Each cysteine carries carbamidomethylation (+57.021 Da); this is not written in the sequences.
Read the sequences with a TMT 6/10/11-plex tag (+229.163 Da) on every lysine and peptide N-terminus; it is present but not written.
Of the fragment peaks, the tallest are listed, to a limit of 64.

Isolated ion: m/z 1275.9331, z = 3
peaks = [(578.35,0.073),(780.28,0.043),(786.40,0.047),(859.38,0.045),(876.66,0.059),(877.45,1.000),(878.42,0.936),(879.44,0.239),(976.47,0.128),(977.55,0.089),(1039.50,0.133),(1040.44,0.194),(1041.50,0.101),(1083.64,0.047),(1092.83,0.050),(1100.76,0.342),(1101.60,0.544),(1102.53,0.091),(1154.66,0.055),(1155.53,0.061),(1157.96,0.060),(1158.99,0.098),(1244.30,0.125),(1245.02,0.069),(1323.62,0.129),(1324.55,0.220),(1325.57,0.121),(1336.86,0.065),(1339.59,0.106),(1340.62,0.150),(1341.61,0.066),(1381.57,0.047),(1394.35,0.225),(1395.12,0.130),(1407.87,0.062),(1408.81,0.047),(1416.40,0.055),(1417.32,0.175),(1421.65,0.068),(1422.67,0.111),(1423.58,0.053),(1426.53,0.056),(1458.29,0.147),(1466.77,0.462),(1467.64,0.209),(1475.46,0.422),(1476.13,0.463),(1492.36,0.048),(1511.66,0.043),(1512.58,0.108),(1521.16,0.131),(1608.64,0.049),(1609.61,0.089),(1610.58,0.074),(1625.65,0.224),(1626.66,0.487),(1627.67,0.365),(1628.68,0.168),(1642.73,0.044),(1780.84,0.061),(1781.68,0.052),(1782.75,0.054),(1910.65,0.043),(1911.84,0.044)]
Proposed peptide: NAEQNGPVDGQGDN[+0.9840]PGPQAAEQGTDTAVPSDSDK, possible, 40%; NAEQN[+0.9840]GPVDGQGDNPGPQAAEQGTDTAVPSDSDK, unlikely, 15%; NAEQNGPVDGQ[+0.9840]GDNPGPQAAEQGTDTAVPSDSDK, unlikely, 10%; NAEQNGPVDGQGDNPGPQAAEQ[+0.9840]GTDTAVPSDSDK, unlikely, 5%
Identified fragments (top candidate):
877.45  y6
1626.66  b14
1475.46  b28(2+)
1627.67  b14+i
1100.76  y20(2+)
1394.35  y26(2+)
1039.50  b8
1521.16  y29(2+)
976.47  y7
1244.30  y23(2+)
1339.59  b11 or b25(2+)
1609.61  b14-NH3
977.55  y7+i
1610.58  b14-NH3+i
578.35  y3
1421.65  y12
1336.86  y25(2+)
1780.84  b16
1157.96  y21(2+)
1154.66  b9
1781.68  b16+i
1608.64  b14-H2O
1492.36  y28(2+)
786.40  b5
859.38  y6-H2O
780.28  y5
1511.66  b13

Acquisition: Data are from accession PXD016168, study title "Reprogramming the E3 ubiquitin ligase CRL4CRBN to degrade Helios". Sample: Homo sapiens. Sample conditions: run type: fraction series; strain: Jurkat; material: cells; health: T-cell acute lymphoblastic leukemia cell line; time: 4 hours; tmt channels: vehicle (DMSO) x3, ALV1 1 µM, ALV2 1 µM; fraction: 1. Cleavage enzyme: trypsin. Fragmentation: CID; instrument: Orbitrap Fusion Lumos. Fragment masses are of low resolution, good to about 0.5 m/z.